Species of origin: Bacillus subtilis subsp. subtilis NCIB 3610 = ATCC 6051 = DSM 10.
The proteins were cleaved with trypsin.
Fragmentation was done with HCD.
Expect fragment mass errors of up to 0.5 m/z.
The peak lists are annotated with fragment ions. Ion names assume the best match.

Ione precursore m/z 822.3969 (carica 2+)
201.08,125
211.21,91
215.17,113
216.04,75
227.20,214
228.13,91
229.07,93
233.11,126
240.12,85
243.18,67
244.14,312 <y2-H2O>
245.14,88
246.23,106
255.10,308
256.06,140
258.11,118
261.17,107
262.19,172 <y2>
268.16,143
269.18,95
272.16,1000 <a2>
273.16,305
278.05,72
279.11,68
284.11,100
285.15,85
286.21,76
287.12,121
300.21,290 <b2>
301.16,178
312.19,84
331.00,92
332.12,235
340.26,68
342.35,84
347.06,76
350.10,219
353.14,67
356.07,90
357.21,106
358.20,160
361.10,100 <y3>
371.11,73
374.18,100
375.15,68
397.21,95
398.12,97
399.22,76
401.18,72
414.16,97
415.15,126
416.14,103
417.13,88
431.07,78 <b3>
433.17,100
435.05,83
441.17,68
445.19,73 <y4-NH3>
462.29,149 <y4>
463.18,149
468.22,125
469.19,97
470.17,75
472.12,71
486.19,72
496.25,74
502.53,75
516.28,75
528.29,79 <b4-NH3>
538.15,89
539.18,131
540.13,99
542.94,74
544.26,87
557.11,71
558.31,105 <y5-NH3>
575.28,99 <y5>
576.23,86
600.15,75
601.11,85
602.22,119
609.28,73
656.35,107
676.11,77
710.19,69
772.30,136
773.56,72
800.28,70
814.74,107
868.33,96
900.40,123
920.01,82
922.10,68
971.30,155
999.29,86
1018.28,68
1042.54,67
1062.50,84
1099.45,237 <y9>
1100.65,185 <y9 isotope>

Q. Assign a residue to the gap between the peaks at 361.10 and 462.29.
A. Here the gap is 101.19, a match for threonine (T) with its residue mass of 101.05.

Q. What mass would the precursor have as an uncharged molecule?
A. 1642.779 Da, where the mass equals 2 times (m/z − 1.00728).

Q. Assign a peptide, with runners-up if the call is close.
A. WLMNTMYELTVDK 0.99

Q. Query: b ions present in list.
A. b2 and b3.